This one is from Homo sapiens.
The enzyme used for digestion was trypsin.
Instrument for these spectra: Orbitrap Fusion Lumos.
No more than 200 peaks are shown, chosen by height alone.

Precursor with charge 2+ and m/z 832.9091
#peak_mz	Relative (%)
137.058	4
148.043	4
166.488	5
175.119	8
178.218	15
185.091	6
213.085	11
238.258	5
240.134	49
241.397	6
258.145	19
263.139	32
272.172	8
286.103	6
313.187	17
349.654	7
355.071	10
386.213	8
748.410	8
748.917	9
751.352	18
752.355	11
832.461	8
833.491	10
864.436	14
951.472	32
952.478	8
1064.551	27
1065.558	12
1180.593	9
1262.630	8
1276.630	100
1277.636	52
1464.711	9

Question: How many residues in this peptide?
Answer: Number of residues: 15.

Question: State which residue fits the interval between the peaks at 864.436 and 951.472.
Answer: Here the gap is 87.036, a match for serine (S) with its residue mass of 87.032.

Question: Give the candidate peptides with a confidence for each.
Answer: {"LSGMPDLSLSFMNPR": "almost certain, 99%"}

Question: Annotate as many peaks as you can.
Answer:
- y1, 175.119
- y2, 272.172
- y3, 386.213
- y6, 751.352
- y7, 864.436
- y8, 951.472
- y9, 1064.551
- y11, 1276.630
- y13, 1464.711
- b3, 258.145
- b3-18, 240.134
- PD-28 internal, 185.091
- PD internal, 213.085
- y6+i, 752.355
- y8+i, 952.478
- y9+i, 1065.558
- y11+i, 1277.636

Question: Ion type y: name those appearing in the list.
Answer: y1, y2, y3, y6, y7, y8, y9, y11 and y13.

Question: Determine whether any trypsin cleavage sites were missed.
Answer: There are none.

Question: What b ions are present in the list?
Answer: b3.

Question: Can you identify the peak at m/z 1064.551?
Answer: That peak, m/z 1064.551, is y9: the last 9 residues (LSLSFMNPR), charge 1+.